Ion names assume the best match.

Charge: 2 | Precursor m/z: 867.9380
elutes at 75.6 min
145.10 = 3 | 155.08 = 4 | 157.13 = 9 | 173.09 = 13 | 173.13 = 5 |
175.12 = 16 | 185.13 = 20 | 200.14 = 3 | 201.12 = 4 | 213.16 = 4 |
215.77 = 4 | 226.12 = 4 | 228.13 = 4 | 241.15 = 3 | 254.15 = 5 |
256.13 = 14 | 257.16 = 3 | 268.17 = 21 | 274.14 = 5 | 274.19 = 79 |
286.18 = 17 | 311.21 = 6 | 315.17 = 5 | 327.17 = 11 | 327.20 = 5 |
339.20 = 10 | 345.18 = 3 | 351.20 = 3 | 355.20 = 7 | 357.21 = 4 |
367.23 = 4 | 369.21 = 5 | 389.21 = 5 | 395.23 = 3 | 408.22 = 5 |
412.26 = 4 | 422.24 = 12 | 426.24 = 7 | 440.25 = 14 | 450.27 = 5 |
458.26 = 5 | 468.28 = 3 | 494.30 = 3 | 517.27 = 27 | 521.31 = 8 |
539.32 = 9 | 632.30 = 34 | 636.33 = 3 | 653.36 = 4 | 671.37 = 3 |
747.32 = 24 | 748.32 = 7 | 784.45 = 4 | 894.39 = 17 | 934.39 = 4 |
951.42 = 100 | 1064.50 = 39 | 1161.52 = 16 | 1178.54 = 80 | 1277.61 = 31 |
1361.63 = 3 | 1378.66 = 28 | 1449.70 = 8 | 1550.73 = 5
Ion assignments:
mz,ion
145.10,internal AT-CO
155.08,internal AT-H2O
157.13,a2
173.09,internal AT
173.13,internal TV-CO
175.12,y1
185.13,b2
200.14,internal NL-CO
201.12,internal TV
228.13,internal NL
256.13,internal TAT-H2O
257.16,y2-NH3
268.17,b3-H2O
274.14,internal TAT
274.19,y2
286.18,b3
315.17,internal TVN
327.20,internal VNL
339.20,b4-H2O
345.18,internal ATAT
357.21,b4
389.21,y3
440.25,b5-H2O
458.26,b5
517.27,y4
539.32,b6-H2O
632.30,y5
653.36,b7-H2O
671.37,b7
747.32,y6
784.45,b8
894.39,y7
934.39,y8-NH3
951.42,y8
1064.50,y9
1161.52,y10-NH3
1178.54,y10
1277.61,y11
1361.63,y12-NH3
1378.66,y12
1449.70,y13
1550.73,y14
Candidates:
  LATATVNLGFDDQDVR: 99%
Modifications: none; Precursor mass error: +1.7 ppm; Backbone bonds with an ion: 14 of 15; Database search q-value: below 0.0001; Species: Streptococcus mutans; Residues the ladder does not order: L1-A2

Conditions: The origin of the sample is Streptococcus mutans serotype C. The digestion used trypsin. Data were collected on Q Exactive HF.